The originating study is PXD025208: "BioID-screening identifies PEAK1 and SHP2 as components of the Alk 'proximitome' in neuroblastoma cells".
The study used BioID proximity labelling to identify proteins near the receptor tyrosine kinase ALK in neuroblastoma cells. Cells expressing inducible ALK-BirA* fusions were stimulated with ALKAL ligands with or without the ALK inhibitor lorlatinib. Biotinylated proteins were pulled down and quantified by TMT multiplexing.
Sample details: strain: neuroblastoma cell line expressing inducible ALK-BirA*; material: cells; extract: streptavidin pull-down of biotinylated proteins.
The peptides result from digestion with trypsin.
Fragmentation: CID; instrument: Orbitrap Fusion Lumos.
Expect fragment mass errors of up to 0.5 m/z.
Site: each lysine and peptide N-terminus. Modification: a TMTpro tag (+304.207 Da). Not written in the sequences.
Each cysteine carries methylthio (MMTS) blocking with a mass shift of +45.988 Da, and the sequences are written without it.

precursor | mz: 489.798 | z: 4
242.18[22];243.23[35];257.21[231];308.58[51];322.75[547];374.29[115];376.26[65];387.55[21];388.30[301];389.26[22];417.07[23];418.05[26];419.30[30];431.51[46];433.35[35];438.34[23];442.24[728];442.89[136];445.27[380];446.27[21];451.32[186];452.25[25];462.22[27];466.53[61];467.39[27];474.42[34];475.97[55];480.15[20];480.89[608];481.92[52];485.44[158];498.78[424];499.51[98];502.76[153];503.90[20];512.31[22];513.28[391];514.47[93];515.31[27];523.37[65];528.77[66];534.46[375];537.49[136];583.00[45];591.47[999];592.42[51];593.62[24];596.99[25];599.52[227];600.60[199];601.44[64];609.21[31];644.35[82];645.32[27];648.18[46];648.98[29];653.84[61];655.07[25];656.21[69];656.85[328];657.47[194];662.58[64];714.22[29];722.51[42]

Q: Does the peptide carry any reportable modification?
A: Negative.

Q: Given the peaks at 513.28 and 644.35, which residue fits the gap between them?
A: The peaks are 131.07 apart, matching methionine (M) with residue mass 131.04.

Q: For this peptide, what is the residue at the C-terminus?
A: Residue: lysine (K).

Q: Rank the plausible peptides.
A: AHMMNAIKK
Probability correct: 0.99

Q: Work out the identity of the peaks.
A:
451.32  y_1 +K
534.46  y_4^2 +AIK
591.47  y_5^2 +N
656.85  y_6^2 +M
376.26  b_1 +A
513.28  b_2 +H
257.21  b_2^2
644.35  b_3 +M
322.75  b_3^2
388.30  b_4^2 +M
445.27  b_5^2 +N
480.89  b_6^2 +A
537.49  b_7^2 +I
502.76  b_8^3 +K
452.25  y_1 13C
514.47  b_2 13C
645.32  b_3 13C